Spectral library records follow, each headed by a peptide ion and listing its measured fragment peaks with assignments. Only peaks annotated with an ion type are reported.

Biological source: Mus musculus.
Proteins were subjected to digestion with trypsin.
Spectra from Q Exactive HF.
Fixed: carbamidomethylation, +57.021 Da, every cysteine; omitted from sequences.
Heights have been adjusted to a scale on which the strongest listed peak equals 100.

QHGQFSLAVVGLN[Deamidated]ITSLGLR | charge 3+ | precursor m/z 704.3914
110.072 = 10 imm H
120.081 = 43 imm F
143.118 = 16 int. AV-CO
171.113 = 16 int. AV
175.120 = 28 y1+
201.124 = 16 int. SL
215.139 = 9 int. IT
229.117 = 8 int. LN[Deamidated]
286.138 = 14 int. GLN[Deamidated]
288.201 = 10 y2+
345.225 = 27 y3+
385.207 = 17 int. VGLN[Deamidated]
435.215 = 9 b8++
458.307 = 14 y4+
545.342 = 43 y5+
581.243 = 12 b5-NH3+
646.387 = 68 y6+
759.475 = 54 y7+
781.367 = 8 b7-NH3+
798.381 = 19 b7+
851.410 = 14 b8-H2O+
852.404 = 26 b8-NH3+
869.425 = 65 b8+
874.500 = 76 y8+
950.474 = 12 b9-H2O+
968.495 = 42 b9+
987.589 = 30 y9+
1044.606 = 100 y10+
1124.579 = 9 b11+
1143.682 = 25 y11+
Probability: 99%